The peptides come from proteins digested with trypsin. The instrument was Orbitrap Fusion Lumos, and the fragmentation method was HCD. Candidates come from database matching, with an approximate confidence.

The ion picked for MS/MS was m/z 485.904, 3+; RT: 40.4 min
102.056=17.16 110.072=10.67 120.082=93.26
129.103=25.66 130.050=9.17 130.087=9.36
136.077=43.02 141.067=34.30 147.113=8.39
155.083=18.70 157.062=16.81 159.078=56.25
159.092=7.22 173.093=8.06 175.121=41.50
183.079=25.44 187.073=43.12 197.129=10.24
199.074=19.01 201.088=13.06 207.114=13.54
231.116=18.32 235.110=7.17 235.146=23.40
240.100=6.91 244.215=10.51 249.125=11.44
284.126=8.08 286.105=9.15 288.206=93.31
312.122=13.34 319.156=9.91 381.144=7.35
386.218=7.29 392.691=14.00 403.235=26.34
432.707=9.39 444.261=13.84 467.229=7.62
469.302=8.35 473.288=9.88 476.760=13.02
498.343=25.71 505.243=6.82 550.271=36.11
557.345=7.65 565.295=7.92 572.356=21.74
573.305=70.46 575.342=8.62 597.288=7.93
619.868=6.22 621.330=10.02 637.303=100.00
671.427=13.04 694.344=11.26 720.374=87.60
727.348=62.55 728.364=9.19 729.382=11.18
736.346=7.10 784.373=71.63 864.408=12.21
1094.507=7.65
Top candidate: VYVTEHPYYQ[Deamidated]R
Certainty: favoured
Observed mass: 1454.690 Da
Interpreted peaks: 102.056 is immonium E, 110.072 is immonium H, 136.077 is immonium Y, 175.121 is y1, 235.146 is a2, 432.707 is y6^2+, 467.229 is y3, 597.288 is y9^2+, 727.348 is y5, 864.408 is y6, 1094.507 is y8